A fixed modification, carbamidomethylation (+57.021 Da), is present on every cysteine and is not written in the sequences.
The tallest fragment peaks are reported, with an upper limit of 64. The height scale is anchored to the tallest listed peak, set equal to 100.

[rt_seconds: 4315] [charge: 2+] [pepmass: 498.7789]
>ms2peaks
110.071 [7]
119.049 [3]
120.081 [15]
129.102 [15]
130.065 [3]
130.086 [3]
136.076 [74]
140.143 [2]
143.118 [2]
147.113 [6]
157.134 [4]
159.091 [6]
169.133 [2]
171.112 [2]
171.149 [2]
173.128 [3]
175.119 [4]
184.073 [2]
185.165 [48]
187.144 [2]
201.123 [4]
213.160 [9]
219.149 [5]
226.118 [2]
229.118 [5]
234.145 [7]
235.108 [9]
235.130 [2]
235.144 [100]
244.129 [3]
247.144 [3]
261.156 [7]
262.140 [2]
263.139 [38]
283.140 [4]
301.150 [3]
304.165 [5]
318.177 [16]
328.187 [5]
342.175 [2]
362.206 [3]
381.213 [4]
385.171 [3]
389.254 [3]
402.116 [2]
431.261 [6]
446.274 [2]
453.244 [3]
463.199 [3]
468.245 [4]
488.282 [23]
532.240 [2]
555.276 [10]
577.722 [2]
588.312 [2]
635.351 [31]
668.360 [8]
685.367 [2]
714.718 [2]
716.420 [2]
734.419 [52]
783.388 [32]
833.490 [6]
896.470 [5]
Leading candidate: YVVFGLGNK
Confidence: 99%
PTMs: none
Mass error: -0.8 ppm
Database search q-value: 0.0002
Species: Phaffia rhodozyma
Neutral mass: 995.543 Da
Order not fixed by the main ion series: none
Fragment matches: 235.144 is a2; 136.076 is Imm-Y; 734.419 is y7; 263.139 is b2; 635.351 is y6; 488.282 is y5; 318.177 is y3; 120.081 is Imm-F; 129.102 is y1-H2O; 261.156 is y2; 147.113 is y1; 431.261 is y4; 833.490 is y8; 304.165 is internal VFG; 219.149 is internal VF-CO; 244.129 is y2-NH3; 247.144 is internal VF; 301.150 is y3-NH3; 362.206 is b3; 130.086 is y1-NH3; 143.118 is internal GL-CO; 342.175 is internal GLGN; 171.112 is internal GL

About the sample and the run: Origin (species): Phaffia rhodozyma. Sample conditions: strain: CBS 6938; genotype: wild type; material: cells; time: 12 h culture; extract: K-ε-GG ubiquitin remnant peptide enrichment. The enzyme used for digestion was trypsin. Mass spectrometer Q Exactive HF-X, fragmentation HCD.